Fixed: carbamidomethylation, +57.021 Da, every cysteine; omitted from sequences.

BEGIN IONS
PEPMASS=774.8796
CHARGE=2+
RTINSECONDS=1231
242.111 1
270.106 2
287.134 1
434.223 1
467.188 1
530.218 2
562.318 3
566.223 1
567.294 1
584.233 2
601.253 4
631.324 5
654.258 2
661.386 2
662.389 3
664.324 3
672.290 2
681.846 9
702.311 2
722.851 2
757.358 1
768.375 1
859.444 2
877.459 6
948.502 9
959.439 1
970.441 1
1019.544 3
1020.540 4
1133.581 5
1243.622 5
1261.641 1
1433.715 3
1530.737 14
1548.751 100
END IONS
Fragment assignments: b3-18 (270.11), y4 (434.22), b5 (530.22), y5 (562.32), y11^2+ (567.29), b6-17 (584.23), b6 (601.25), y12^2+ (631.32), y6 (661.39), b7 (672.29), y13^2+ (681.85), y8-18 (859.44), y8 (877.46), y9 (948.50), y10 (1019.54), y11 (1133.58), y12-18 (1243.62), y12 (1261.64), y14 (1433.72), parent (1548.75)
Peptide matches:
* DATQNAATDVKDATK, probability 99%
Chemical formula: C62H105N19O27 | Calculated monoisotopic mass: 1547.7427 Da | Mass error: +1.2 ppm | Share of listed intensity explained: 81% | Backbone bonds with an ion: 10 of 14 | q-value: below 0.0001 | Order taken from the database: T8-D9, D12-K15

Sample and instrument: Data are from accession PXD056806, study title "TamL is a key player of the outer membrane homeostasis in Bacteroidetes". The sample was taken from Flavobacterium johnsoniae. The digest was prepared with trypsin. Mass spectrometer used: timsTOF Pro.